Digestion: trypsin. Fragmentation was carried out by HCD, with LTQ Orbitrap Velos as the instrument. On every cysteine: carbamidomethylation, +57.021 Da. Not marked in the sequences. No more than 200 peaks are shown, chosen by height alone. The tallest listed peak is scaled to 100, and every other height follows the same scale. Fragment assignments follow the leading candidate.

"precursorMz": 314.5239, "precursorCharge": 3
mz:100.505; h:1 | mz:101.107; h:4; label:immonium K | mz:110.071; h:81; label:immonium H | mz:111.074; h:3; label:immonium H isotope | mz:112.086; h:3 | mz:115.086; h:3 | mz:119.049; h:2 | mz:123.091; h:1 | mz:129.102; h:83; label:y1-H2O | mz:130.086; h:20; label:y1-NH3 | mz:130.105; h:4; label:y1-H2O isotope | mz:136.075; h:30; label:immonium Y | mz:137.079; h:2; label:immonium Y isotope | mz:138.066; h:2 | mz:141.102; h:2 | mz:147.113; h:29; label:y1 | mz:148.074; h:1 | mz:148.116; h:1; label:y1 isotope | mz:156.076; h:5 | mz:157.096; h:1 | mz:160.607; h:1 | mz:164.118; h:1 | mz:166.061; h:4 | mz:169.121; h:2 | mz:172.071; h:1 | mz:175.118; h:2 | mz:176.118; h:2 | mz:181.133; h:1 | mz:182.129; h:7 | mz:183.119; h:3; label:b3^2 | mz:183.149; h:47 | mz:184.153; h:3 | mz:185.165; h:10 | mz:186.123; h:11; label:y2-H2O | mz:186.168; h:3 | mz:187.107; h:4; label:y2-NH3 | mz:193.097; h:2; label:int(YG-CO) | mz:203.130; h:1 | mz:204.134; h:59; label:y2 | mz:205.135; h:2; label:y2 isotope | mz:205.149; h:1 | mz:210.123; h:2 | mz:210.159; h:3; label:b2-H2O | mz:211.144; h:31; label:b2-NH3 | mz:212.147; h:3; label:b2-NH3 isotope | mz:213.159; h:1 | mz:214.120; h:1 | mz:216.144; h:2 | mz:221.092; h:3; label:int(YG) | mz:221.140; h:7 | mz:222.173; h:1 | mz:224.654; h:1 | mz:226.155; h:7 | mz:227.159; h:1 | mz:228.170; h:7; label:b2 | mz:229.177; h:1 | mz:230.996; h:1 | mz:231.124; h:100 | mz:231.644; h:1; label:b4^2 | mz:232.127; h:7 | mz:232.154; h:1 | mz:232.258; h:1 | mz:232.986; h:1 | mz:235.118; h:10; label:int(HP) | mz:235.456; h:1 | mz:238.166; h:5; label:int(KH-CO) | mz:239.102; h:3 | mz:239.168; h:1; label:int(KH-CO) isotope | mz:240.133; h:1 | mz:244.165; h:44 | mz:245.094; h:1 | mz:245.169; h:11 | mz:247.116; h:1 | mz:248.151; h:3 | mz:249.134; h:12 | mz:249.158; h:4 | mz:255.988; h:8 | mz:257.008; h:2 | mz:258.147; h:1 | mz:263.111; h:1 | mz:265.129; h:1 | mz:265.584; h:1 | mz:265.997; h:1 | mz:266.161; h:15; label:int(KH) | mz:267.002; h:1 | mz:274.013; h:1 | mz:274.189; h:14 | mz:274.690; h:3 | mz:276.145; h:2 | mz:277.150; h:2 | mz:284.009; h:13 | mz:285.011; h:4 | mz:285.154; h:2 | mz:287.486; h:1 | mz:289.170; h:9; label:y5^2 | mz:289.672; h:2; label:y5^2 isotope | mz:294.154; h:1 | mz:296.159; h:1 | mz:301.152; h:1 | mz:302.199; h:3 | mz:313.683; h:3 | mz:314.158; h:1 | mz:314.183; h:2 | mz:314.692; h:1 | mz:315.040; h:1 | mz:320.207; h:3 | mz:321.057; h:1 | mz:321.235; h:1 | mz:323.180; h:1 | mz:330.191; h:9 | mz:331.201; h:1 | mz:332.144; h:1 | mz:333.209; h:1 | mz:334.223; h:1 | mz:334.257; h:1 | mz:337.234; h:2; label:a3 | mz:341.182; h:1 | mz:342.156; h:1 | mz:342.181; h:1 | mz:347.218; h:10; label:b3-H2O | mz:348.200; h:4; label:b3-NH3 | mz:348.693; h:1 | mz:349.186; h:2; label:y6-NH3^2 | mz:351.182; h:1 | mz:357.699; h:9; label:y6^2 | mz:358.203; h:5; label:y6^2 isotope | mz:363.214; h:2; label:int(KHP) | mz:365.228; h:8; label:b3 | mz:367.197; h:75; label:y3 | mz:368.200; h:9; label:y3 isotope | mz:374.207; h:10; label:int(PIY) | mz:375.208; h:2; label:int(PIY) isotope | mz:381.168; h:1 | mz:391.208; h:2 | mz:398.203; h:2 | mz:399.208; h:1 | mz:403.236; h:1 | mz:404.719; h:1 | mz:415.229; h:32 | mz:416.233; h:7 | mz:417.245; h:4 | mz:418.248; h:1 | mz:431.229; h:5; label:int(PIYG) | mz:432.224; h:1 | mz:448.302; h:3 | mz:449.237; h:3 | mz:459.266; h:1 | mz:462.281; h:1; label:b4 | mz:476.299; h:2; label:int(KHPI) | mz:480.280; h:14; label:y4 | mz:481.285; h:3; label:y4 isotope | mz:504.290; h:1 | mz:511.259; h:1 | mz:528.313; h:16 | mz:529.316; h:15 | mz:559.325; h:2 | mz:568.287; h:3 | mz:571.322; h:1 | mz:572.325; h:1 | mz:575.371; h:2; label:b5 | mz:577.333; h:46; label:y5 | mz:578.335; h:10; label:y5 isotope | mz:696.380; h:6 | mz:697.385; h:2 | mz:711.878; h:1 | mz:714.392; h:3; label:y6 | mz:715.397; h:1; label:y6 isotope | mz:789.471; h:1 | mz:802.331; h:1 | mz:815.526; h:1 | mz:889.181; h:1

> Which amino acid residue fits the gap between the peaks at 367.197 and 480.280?
Subtraction gives 113.083, which matches the residue mass of leucine or isoleucine (L/I) (113.084).

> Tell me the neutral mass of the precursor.
Using (m/z − 1.00728) × 3, the mass is 940.550 Da.

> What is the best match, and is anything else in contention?
VKHPIYGK (secure)

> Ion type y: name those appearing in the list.
y1, y2, y3, y4, y5 and y6.

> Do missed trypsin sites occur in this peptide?
1, namely after K2.

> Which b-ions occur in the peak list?
b2, b3, b4 and b5.